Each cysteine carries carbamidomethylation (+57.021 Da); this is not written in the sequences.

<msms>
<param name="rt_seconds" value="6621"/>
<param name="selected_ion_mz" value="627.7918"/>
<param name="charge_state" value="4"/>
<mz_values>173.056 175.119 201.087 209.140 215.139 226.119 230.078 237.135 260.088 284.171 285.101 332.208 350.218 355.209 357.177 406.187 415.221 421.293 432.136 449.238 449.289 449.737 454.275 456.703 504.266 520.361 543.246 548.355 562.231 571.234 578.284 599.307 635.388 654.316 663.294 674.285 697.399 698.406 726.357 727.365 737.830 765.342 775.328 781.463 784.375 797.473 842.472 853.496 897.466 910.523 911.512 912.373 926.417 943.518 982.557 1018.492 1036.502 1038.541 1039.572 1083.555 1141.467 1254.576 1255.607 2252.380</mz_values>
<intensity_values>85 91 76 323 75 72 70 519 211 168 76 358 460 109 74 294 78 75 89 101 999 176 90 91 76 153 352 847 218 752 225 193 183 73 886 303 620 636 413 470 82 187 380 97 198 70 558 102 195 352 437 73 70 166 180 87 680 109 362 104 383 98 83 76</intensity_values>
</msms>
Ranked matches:
  HVIVVSGDGDGFAIGGN[+0.9840]HTMHACR | 95%
Modified residues: deamidation on N17
Monoisotopic mass: 2507.1434 Da
Precursor error: -2.1 ppm
Matched intensity: 56%
Cleavages seen: 15 of 23
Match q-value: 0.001
Neutral mass: 2507.138 Da
Residues whose order the peaks leave open: H1-V2, G7-D10, A13-I14, G15-N17, A22-C23
Identified fragments:
m/z 173.056: int. GD
m/z 175.119: y1
m/z 209.140: a2
m/z 230.078: int. GDG
m/z 237.135: b2
m/z 260.088: int. SGD
m/z 332.208: b3-H2O
m/z 350.218: b3
m/z 406.187: y3
m/z 421.293: a4
m/z 449.289: b4
m/z 456.703: y7^2+
m/z 520.361: a5
m/z 543.246: y4
m/z 548.355: b5
m/z 562.231: y10-H2O^2+
m/z 571.234: y10^2+
m/z 635.388: b6
m/z 663.294: y12^2+
m/z 674.285: y5
m/z 765.342: y14^2+
m/z 775.328: y6
m/z 1018.492: b11-H2O
m/z 1036.502: b11
m/z 1141.467: y10
m/z 1254.576: p^2+

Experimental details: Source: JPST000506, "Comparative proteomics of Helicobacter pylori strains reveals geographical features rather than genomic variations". Sample details: organism: Helicobacter pylori. The digesting enzyme was trypsin.